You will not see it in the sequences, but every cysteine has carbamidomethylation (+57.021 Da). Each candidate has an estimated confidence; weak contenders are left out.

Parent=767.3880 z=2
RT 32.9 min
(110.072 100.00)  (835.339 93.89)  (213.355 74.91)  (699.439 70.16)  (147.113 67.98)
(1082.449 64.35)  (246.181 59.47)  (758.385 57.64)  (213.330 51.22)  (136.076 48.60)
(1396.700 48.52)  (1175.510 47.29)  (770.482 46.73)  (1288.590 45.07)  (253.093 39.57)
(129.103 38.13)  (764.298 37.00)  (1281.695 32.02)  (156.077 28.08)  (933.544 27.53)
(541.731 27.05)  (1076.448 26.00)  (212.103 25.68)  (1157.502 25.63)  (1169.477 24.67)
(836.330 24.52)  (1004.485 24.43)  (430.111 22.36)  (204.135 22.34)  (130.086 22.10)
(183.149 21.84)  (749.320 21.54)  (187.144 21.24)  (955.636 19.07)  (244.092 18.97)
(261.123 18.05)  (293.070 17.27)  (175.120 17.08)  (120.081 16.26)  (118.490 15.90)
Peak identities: 147.113: y1, 246.181: y2, 699.439: y7, 770.482: y8, 933.544: y9, 1281.695: y12, 1396.700: y13, 253.093: b2, 764.298: b6, 835.339: b7, 1076.448: b10, 1175.510: b11, 1288.590: b12, 129.103: y1-H2O, 130.086: y1-NH3, 1157.502: b11-H2O, 758.385: prec-H2O²⁺, 110.072: Imm-H, 136.076: Imm-Y
Match: HDGQYYAPGSVIVK (0.99)
Modifications: none
Theoretical neutral mass: 1532.7623 Da
Explained intensity: 62%
Bonds covered: 9 of 13
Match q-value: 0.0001

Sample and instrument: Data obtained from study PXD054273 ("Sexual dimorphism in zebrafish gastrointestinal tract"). Material from Danio rerio was analysed. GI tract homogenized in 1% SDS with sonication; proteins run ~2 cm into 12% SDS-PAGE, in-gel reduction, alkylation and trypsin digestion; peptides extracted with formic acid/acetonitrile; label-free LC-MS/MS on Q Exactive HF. Sample conditions: material: gastrointestinal tract. Proteins were proteolysed with trypsin. Acquisition: HCD on Q Exactive HF.